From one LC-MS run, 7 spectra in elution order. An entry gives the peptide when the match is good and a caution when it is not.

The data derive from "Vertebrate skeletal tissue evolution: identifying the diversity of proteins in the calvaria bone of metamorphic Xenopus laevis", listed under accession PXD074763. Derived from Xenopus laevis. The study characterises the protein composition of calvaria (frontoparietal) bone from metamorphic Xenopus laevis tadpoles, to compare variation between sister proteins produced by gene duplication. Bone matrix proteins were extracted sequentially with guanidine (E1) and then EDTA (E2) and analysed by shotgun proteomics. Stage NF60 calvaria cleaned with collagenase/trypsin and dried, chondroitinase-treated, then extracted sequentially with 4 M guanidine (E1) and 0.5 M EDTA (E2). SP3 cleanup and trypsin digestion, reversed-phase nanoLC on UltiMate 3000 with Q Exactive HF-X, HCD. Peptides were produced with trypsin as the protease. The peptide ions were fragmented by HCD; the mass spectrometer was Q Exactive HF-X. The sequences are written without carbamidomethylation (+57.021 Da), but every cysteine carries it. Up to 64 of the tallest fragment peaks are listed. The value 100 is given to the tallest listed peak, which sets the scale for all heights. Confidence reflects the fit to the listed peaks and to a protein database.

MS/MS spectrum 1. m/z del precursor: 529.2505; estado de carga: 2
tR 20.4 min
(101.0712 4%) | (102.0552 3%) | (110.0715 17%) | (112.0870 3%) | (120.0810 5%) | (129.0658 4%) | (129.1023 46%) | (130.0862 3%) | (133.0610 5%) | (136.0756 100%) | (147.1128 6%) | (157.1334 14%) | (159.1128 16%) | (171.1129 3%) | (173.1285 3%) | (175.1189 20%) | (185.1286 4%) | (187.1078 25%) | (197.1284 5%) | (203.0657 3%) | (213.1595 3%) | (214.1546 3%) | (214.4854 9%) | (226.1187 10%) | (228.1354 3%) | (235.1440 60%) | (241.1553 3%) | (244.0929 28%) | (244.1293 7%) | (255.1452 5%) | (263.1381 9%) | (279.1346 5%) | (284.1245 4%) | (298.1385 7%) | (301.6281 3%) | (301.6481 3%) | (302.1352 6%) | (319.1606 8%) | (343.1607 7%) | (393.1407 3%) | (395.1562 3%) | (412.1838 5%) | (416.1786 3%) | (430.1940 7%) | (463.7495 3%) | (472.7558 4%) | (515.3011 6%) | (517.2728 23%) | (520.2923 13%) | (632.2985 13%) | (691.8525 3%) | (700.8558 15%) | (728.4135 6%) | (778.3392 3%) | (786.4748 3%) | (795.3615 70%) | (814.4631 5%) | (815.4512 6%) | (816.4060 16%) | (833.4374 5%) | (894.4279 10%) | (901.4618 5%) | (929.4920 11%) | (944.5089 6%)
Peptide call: YVYDNVER, probability 0.90
Peak assignments:
mz,ion
136.0756,immonium Y
795.3615,y6
235.1440,a2
517.2728,y4
175.1189,y1
632.2985,y5
894.4279,y7
263.1381,b2
343.1607,NVE internal
393.1407,YDN internal
102.0552,immonium E
112.0870,immonium R-NH3
778.3392,y6-NH3

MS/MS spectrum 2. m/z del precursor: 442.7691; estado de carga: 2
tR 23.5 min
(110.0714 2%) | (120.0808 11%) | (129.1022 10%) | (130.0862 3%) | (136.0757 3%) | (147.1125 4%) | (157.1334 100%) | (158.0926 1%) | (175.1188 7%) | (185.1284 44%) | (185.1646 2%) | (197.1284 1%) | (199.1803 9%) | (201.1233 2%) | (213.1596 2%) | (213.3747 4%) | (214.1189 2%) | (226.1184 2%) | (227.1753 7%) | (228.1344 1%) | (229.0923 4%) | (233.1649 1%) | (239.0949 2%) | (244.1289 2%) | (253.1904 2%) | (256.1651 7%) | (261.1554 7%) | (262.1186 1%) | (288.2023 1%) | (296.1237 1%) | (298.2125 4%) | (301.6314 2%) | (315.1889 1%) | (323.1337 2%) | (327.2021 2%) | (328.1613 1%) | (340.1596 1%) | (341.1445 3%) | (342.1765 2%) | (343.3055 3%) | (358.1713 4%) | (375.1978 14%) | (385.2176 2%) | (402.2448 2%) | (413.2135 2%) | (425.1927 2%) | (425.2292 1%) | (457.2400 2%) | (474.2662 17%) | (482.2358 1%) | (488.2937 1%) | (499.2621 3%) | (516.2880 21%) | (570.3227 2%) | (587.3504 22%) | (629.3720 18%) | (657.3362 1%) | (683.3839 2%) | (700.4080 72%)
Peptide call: AIAINNLR, probability 0.98
Peak assignments:
mz,ion
157.1334,a2
700.4080,y6
185.1284,b2
516.2880,y4
629.3720,y5
175.1188,y1
256.1651,b3
298.2125,IAI internal
229.0923,NN internal
499.2621,y4-NH3
683.3839,y6-NH3
402.2448,y3
385.2176,y3-NH3
413.2135,AINN internal
342.1765,INN internal
228.1344,IN internal
288.2023,y2
158.0926,y1-NH3
315.1889,y5++

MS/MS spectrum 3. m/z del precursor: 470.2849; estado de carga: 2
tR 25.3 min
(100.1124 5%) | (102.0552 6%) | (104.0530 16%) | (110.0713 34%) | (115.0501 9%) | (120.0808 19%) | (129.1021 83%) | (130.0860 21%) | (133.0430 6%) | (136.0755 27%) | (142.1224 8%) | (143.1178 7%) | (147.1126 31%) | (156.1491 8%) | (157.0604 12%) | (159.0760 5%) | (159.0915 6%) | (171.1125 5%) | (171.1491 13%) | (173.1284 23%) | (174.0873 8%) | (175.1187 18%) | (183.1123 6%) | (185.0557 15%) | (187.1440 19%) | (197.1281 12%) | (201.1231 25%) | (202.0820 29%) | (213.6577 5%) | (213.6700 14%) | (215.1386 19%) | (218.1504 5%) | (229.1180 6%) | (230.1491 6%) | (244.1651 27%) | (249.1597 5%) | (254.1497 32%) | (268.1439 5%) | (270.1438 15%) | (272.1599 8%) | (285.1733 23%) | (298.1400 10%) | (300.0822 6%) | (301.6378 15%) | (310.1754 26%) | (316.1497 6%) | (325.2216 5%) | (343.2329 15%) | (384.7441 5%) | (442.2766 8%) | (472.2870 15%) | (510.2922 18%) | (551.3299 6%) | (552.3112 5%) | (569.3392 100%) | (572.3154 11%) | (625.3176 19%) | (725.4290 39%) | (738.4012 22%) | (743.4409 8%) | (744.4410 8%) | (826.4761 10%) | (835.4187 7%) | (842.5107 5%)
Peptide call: LTGVPPISR, probability 0.90
Peak assignments:
mz,ion
569.3392,y5
725.4290,y7
254.1497,b3-H2O
244.1651,a3
285.1733,y5++
187.1440,a2
215.1386,b2
175.1187,y1
472.2870,y4
197.1281,b2-H2O
826.4761,y8
272.1599,b3
551.3299,y5-H2O
552.3112,y5-NH3

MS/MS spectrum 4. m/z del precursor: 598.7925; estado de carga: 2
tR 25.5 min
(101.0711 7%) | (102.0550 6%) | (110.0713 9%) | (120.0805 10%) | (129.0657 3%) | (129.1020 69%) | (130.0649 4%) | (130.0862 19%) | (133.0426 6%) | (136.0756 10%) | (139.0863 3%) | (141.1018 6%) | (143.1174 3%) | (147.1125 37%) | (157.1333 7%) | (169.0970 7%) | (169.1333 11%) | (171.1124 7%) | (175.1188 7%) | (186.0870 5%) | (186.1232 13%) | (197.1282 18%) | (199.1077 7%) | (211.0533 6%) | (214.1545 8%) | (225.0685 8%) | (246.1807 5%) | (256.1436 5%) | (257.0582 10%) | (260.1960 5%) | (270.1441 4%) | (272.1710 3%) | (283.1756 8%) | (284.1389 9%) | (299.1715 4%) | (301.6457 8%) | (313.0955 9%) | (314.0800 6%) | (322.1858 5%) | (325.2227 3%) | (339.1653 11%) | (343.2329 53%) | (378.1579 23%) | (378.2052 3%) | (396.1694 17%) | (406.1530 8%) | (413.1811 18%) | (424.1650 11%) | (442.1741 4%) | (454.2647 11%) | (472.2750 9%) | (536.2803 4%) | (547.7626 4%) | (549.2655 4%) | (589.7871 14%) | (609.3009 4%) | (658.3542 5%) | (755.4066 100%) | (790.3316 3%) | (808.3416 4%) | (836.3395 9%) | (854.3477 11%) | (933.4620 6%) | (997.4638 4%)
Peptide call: WYFNNEPVK, probability 0.55; other, probability 0.45
Peak assignments:
mz,ion
129.1020,y1-H2O
343.2329,y3
147.1125,y1
130.0862,y1-NH3
589.7871,p-H2O++
454.2647,y4-H2O
854.3477,b6
120.0805,immonium F
136.0756,immonium Y
836.3395,b6-H2O
472.2750,y4
102.0550,immonium E
246.1807,y2
325.2227,y3-H2O

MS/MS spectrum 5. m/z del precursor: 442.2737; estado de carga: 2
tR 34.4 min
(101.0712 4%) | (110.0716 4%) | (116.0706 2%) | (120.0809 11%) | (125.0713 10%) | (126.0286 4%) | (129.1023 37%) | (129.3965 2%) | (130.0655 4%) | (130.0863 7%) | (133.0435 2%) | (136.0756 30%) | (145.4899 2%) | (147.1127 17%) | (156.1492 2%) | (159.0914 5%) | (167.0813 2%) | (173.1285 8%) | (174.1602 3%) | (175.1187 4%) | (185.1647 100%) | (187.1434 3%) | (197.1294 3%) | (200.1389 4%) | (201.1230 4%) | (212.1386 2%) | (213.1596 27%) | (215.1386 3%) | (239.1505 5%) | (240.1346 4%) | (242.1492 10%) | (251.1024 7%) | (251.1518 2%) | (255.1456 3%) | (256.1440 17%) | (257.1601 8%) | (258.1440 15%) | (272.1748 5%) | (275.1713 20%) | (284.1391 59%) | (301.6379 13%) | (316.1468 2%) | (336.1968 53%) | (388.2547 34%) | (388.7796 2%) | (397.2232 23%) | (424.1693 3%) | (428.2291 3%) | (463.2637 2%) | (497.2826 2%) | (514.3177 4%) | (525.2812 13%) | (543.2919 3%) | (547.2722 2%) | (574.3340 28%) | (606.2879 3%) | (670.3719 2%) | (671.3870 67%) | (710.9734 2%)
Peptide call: VLPWIQK, probability 0.85; other, probability 0.15
Peak assignments:
mz,ion
185.1647,a2
671.3870,y5
284.1391,PW internal
336.1968,y5++
129.1023,y1-H2O
388.2547,y3
574.3340,y4
213.1596,b2
397.2232,LPW internal
275.1713,y2
256.1440,PW-CO internal
147.1127,y1
258.1440,y2-NH3
525.2812,PWIQ internal
242.1492,IQ internal
257.1601,y2-H2O
130.0863,y1-NH3
159.0914,immonium W
101.0712,immonium Q
428.2291,WIQ internal

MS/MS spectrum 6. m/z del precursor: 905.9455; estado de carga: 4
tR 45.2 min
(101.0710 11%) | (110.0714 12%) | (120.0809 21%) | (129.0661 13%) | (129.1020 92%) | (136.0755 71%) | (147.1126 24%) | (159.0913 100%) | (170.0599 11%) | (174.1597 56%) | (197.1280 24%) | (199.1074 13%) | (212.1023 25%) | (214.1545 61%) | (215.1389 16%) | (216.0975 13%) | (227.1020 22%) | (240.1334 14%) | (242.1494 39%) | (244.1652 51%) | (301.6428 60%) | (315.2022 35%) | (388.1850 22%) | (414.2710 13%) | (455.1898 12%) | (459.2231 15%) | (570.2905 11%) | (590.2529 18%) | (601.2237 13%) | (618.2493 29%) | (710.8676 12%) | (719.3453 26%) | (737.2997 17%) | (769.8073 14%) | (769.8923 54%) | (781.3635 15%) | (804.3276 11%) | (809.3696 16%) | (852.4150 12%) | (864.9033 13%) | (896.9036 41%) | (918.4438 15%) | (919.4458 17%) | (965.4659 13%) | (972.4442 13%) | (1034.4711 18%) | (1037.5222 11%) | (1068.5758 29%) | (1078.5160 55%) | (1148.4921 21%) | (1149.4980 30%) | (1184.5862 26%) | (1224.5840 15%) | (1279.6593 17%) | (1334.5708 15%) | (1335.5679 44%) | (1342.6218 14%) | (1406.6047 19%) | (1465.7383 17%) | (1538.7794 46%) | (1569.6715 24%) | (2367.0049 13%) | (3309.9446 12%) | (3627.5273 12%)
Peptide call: LEKPQGSINTPNWPENNYPSGISCSWHIVAPK, probability 0.90
Peak assignments:
mz,ion
159.0913,immonium W
129.1020,y1-H2O
136.0755,immonium Y
1078.5160,y19++
769.8923,y14++
244.1652,y2
1538.7794,y14
315.2022,y3
1068.5758,b10
618.2493,PENNY internal
719.3453,y19+++
1184.5862,y10
147.1126,y1
1279.6593,b12
1465.7383,b13
215.1389,a2
781.3635,y20+++
1342.6218,b24++
965.4659,y17++
414.2710,y4
455.1898,PENN internal
110.0714,immonium H
101.0710,immonium Q
Probably mixed in: QIYAWDDGYQM[Oxidation]IYK (2+, m/z 905.41): b2 242.1494, y4 570.2905, y7 918.4438, y9 1148.4921, y10 1334.5708

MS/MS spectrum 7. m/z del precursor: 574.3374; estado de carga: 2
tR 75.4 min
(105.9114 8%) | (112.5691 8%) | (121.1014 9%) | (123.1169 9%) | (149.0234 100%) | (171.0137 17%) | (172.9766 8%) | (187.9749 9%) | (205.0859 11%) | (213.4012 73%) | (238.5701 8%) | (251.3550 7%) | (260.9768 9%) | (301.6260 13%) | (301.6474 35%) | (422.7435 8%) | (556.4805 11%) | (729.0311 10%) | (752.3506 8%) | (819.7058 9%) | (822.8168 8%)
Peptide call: none found